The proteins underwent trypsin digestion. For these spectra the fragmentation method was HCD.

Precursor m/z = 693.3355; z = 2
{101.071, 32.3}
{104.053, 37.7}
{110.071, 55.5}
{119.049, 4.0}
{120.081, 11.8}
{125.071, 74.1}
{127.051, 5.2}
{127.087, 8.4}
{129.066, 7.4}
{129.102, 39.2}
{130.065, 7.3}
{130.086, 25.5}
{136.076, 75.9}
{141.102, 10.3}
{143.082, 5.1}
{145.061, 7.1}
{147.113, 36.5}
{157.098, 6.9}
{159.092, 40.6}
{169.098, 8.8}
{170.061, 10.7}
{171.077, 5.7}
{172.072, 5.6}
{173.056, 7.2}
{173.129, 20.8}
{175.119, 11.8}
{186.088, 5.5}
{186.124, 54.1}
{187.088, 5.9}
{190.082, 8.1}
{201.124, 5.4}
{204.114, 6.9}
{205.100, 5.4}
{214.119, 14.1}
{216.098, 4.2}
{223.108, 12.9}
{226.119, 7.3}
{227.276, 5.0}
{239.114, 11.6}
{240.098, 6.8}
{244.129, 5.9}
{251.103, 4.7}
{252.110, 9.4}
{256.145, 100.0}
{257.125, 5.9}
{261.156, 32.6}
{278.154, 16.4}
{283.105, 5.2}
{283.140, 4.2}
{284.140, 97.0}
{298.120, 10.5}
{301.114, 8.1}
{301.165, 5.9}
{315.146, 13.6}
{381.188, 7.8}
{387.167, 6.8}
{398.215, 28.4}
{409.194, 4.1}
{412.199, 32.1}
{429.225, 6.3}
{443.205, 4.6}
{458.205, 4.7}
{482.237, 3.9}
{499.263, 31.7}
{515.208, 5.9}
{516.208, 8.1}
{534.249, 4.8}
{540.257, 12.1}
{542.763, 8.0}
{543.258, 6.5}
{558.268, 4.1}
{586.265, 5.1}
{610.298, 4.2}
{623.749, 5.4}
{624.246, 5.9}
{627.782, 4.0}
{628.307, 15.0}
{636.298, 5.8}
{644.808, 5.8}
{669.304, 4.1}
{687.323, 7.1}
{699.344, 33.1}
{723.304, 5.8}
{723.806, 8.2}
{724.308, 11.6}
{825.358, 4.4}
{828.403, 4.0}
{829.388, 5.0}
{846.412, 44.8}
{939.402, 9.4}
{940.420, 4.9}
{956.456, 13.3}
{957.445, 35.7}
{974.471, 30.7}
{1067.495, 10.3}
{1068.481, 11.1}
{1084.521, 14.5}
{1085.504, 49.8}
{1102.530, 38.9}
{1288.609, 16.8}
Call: PWQQFAETHNK [99%]
Mods: none
Calculated mass: 1384.6524 Da
Precursor mass error: +2.9 ppm
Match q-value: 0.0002
Cleavage: one end was not made by the enzyme
Fragment ions:
- y1, 147.113
- y2, 261.156
- y3, 398.215
- y4, 499.263
- y5, 628.307
- y6, 699.344
- y7, 846.412
- y8, 974.471
- y9, 1102.530
- y10, 1288.609
- y10++, 644.808
- b2, 284.140
- b3, 412.199
- b4, 540.257
- b5, 687.323
- y1-H2O, 129.102
- y1-NH3, 130.086
- y2-NH3, 244.129
- y3-NH3, 381.188
- y4-NH3, 482.237
- y5-H2O, 610.298
- y7-H2O, 828.403
- y7-NH3, 829.388
- y8-H2O, 956.456
- y8-NH3, 957.445
- y9-H2O, 1084.521
- y9-NH3, 1085.504
- y9-H2O++, 542.763
- y9-NH3++, 543.258
- y10-NH3++, 636.298
- a2, 256.145
- int TH, 239.114
- int HN, 252.110
- int QQ, 257.125
- int WQ, 315.146
- int WQQ, 443.205
- Imm-Q, 101.071
- Imm-H, 110.071
- Imm-F, 120.081
- Imm-W, 159.092